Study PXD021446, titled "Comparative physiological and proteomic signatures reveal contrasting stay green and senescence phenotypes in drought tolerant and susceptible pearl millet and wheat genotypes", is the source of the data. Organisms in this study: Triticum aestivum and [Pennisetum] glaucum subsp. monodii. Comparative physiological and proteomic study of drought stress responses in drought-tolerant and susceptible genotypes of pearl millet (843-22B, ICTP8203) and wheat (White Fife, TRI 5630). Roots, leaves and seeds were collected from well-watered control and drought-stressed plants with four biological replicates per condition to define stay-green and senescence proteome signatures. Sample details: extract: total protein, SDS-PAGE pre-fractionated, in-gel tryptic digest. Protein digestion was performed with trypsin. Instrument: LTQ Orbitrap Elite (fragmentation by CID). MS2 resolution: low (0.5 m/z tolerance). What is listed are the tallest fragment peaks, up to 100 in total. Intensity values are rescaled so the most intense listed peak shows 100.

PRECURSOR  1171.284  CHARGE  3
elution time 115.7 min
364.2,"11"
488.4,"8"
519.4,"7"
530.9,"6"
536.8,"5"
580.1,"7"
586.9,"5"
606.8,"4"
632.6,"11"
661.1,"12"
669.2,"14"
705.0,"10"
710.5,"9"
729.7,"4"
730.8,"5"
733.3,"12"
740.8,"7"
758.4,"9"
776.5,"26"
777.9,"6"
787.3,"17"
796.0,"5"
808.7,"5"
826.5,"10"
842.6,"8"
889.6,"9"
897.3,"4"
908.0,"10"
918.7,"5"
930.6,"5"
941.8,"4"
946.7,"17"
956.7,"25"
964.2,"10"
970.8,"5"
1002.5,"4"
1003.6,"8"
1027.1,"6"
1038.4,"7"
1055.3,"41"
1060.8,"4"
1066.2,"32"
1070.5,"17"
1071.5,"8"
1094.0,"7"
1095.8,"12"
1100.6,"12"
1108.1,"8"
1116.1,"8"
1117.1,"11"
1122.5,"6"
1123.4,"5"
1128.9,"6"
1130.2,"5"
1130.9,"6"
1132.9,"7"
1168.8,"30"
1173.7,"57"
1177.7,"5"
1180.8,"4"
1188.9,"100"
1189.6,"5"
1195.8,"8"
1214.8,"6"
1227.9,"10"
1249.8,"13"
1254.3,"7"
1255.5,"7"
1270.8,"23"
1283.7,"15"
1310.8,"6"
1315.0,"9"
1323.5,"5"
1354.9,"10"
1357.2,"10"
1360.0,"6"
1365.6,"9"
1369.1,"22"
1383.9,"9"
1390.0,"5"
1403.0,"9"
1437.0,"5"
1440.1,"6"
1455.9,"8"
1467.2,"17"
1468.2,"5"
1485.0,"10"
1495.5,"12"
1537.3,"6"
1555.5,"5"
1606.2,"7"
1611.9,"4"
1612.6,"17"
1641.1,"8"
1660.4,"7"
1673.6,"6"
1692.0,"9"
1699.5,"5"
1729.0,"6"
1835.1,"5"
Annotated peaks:
- 530.9: y(12) 2+
- 729.7: y(15) 2+
- 758.4: y(8)-H2O or y(16) 2+
- 776.5: y(8)
- 889.6: y(9)
- 946.7: y(10)
- 1003.6: y(11)
- 1060.8: y(12)
- 1100.6: b(10)
- 1173.7: y(13)
- 1255.5: b(24) 2+
- 1270.8: b(12)
- 1283.7: b(25) 2+
- 1369.1: b(27) 2+
- 1467.2: b(29) 2+
- 1495.5: b(30) 2+
- 1612.6: b(32) 2+
- 1641.1: b(33) 2+
- 1729.0: y(18)
Best candidate: LAYGGAQEYFGITPDVTTLGK[+43.0058]IIGGGLPVGAYGGR
Match confidence: 0.90
Theoretical neutral mass: 3510.8147 Da
Matched intensity: 26%
Cleavages seen: 14 of 34